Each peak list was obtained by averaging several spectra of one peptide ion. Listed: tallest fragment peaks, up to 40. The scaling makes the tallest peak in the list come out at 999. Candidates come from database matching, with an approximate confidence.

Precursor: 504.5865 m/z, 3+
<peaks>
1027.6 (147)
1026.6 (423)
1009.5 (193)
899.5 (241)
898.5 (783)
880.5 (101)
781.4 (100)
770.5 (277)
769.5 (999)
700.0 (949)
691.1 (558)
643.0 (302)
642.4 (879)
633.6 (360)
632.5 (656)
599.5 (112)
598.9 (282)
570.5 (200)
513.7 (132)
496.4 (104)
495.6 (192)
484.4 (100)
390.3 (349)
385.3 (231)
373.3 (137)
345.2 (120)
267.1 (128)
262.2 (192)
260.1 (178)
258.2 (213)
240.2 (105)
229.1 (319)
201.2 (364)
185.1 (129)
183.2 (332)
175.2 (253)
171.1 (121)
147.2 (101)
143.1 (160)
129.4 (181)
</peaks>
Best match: IDSGLQEHEIQSR [very high, 99%]
PTMs: none | Monoisotopic mass: 1510.7376 Da
Explained peaks:
* 175.2 = y1
* 201.2 = a2
* 229.1 = b2
* 262.2 = y2
* 345.2 = a4
* 373.3 = b4
* 385.3 = y6++
* 390.3 = y3
* 513.7 = y8++
* 570.5 = y9++
* 598.9 = y10++
* 632.5 = y5
* 633.6 = y5 isotope
* 642.4 = y11++
* 691.1 = y12-H2O++
* 700.0 = y12++
* 769.5 = y6
* 770.5 = y6 isotope
* 880.5 = b8
* 898.5 = y7
* 899.5 = y7 isotope
* 1009.5 = b9
* 1026.6 = y8
* 1027.6 = y8 isotope

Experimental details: Material from Zea mays was analysed. Fragmentation = HCD. Fragment tolerance: 0.5 m/z.